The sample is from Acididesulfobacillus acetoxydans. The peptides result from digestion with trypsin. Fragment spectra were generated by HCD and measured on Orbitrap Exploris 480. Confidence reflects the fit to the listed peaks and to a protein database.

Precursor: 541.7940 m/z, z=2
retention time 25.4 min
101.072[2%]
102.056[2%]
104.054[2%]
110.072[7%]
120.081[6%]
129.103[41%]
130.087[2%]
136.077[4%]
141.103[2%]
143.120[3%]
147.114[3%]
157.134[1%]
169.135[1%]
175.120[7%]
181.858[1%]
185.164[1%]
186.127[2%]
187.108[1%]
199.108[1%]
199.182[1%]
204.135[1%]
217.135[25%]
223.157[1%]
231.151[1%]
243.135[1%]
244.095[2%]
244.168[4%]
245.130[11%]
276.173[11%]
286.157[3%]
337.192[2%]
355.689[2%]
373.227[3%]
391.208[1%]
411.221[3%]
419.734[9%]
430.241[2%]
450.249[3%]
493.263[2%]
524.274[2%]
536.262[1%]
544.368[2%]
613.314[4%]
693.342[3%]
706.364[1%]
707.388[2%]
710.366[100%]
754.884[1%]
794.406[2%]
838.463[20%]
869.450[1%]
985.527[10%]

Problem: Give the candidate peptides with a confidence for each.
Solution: PFKPYFQR (confidence 0.99)

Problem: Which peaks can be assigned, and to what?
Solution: 175.12 y1+; 450.25 y3+; 613.31 y4+; 710.37 y5+; 355.69 y5++; 838.46 y6+; 419.73 y6++; 985.53 y7+; 245.13 b2+; 373.23 b3+; 286.16 y2-NH3+; 693.34 y5-NH3+; 411.22 y6-NH3++; 217.14 a2+; 276.17 int. FK; 101.07 imm Q; 120.08 imm F; 136.08 imm Y

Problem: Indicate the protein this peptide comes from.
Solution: Alanine--tRNA ligase (alaS, A0A8S0WYL7), residues 45 to 52.

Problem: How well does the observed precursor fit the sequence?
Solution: Expected m/z 541.7927; deviation +2.4 ppm.

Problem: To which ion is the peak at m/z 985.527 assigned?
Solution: m/z 985.527 represents y7+, namely the last 7 residues (FKPYFQR), charge 1+.

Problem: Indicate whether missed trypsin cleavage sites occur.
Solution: None were missed.